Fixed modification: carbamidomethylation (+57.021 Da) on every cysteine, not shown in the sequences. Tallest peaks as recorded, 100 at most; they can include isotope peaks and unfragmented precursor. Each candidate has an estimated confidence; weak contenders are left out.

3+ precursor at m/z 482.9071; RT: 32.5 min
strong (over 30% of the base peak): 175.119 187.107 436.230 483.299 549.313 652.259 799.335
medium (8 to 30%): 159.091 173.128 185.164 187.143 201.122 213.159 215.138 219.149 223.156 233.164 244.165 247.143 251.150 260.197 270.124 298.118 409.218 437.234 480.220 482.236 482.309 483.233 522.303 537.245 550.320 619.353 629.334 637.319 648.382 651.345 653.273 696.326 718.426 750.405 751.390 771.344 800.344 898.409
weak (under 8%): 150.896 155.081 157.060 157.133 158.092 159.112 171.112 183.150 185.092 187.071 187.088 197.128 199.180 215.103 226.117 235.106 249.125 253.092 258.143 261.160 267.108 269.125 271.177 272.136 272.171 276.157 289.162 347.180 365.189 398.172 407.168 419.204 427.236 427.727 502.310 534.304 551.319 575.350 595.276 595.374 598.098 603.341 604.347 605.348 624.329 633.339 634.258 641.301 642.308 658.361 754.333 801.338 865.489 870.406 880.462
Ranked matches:
  HLNDGDFVLFNR	99%
Modified residues: none; Chemical formula: C65H95N19O19; Precursor error: -3.9 ppm; Matched intensity: 44%; Bond coverage: 9 of 11; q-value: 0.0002; Measured neutral mass: 1445.699 Da
Peak labels: 158.092: y1-NH3, 175.119: y1, 185.164: int. VL-CO, 213.159: int. VL, 219.149: int. FV-CO, 223.156: a2, 233.164: int. LF-CO, 247.143: int. FV, 251.150: b2, 261.160: int. LF, 269.125: b5²⁺, 272.136: y2-NH3, 289.162: y2, 347.180: b3-H2O, 365.189: b3, 419.204: y3-NH3, 436.230: y3, 437.234: y3 M+1, 480.220: b4, 537.245: b5, 549.313: y4, 550.320: y4 M+1, 551.319: y4 M+2, 634.258: b6-H2O, 648.382: y5, 771.344: a7, 799.335: b7, 800.344: b7 M+1, 870.406: a8, 898.409: b8

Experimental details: The sample originates from Nicotiana benthamiana. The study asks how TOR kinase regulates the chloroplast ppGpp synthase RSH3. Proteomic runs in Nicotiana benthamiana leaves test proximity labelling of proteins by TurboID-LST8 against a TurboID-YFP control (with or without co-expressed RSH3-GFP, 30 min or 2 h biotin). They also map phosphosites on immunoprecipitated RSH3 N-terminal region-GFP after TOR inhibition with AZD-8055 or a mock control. Sample details: material: leaf. Enzyme: trypsin. MS/MS on Q Exactive, fragmentation by HCD.